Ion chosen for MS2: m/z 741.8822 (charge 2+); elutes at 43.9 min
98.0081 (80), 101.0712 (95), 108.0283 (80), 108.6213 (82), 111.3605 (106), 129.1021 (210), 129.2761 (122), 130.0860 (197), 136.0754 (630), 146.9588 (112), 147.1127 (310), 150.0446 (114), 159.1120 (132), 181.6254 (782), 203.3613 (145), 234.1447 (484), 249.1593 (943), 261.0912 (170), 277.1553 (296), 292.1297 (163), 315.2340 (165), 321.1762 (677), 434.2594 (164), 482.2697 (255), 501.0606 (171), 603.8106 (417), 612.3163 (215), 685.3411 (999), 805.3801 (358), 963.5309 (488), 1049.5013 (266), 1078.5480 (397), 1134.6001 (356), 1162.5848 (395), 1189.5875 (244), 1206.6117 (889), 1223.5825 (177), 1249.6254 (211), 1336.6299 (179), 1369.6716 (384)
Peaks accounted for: 685.34 (y11++), 249.16 (a2), 1206.61 (y10), 321.18 (y3), 136.08 (Imm-Y), 963.53 (y8), 234.14 (y2), 603.81 (y10++), 1078.55 (y9), 1162.58 (b9), 1369.67 (y11), 805.38 (b6), 1134.60 (a9), 147.11 (y1), 277.16 (b2), 1049.50 (b8), 482.27 (y8++), 1189.59 (y10-NH3), 1249.63 (b10), 129.10 (y1-H2O), 130.09 (y1-NH3), 1336.63 (b11), 434.26 (y4), 292.13 (internal YQ), 101.07 (Imm-Q)
First choice: IYQDERPFISSK
Assignment confidence: 99%
Modifications: none | Calculated mass: 1481.7514 Da | Mass error: -1.1 ppm | Bond coverage: 9 of 11 | Termini: one end was not made by the enzyme | Order not fixed by the main ion series: E5-R6, P7-F8

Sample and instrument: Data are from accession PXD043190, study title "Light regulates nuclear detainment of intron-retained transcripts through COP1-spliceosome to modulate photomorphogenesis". The sample originates from Arabidopsis thaliana. Experimental condition: genotype: DCS1 overexpression (YFP tag); treatment: immunoprecipitation bait DCS1 (YFP tag). Proteins were proteolysed with trypsin. Instrument and fragmentation method: Orbitrap Fusion, HCD.